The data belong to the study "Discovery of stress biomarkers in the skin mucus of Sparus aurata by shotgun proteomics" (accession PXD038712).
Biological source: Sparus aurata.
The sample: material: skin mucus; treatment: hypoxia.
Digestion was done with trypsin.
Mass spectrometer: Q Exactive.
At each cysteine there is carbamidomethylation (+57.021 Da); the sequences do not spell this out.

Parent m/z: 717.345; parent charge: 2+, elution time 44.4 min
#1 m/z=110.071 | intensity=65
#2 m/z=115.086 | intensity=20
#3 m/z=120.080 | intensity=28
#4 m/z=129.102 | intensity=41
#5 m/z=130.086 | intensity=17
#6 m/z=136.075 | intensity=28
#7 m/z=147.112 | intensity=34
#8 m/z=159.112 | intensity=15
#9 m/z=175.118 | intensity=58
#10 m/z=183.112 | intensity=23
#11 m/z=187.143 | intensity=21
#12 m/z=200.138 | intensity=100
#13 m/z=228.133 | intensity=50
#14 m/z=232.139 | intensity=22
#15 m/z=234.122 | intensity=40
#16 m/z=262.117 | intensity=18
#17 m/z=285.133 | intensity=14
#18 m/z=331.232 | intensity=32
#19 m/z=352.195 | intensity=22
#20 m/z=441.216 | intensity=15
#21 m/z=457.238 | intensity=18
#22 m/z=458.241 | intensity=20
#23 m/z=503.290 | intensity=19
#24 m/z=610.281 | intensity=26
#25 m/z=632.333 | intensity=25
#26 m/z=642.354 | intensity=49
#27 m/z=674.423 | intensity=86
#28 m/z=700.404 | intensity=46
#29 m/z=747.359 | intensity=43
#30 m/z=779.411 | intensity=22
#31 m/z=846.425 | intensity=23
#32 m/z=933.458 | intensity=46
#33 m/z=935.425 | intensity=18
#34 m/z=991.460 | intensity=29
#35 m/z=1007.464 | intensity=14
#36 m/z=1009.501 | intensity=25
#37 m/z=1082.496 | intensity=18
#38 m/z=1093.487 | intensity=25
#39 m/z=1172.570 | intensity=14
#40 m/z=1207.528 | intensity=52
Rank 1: NFYTEHPEIQR
Posterior probability: 99%
Competing matches: none
Elemental formula: C64H92N18O20
Matched intensity: 27%
Protein match: RNA helicase (DDX17, A0A671XFG0)
Species: Sparus aurata
Order not shown by the fragments: N1-F2, T4-E5, P7-Q10
Peak labels: [(110.071, "immonium H"), (175.118, "y1"), (642.354, "y5"), (234.122, "a2"), (120.080, "immonium F"), (136.075, "immonium Y"), (1009.501, "y8"), (779.411, "y6"), (262.117, "b2"), (1172.570, "y9")]